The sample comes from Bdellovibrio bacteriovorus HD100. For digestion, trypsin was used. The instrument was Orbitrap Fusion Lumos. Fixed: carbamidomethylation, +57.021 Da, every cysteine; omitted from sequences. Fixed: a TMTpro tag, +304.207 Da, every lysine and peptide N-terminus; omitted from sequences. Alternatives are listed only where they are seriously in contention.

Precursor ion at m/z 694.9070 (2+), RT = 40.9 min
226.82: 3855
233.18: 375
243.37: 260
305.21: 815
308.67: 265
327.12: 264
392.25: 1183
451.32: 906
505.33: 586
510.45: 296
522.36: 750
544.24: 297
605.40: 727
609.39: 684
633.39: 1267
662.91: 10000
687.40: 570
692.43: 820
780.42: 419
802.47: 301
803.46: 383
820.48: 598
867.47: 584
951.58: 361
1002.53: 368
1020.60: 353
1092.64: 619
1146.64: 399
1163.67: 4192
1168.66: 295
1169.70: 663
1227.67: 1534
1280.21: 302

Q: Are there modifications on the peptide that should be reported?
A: Yes, this peptide has oxidation on M4.

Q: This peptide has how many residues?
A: Length: 7 residues.

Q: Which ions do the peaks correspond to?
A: 305.21 is cleaved tag | 392.25 is b1 | 451.32 is y1 | 505.33 is b2 | 522.36 is y2 | 605.40 is a3 | 609.39 is y3 | 633.39 is b3 | 662.91 is prec-CH4SO^2+ | 692.43 is y4-CH4SO | 780.42 is b4 | 803.46 is b5-CH4SO | 820.48 is y5-CH4SO | 867.47 is b5

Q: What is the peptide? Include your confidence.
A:
1. SLQM(+15.99)SAK 0.98

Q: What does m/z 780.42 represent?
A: The ion at m/z 780.42 is b4, corresponding to the first 4 residues (SLQM), charge 1+.

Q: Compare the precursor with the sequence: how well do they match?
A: The calculated m/z is 694.9068, so the error is +0.3 ppm.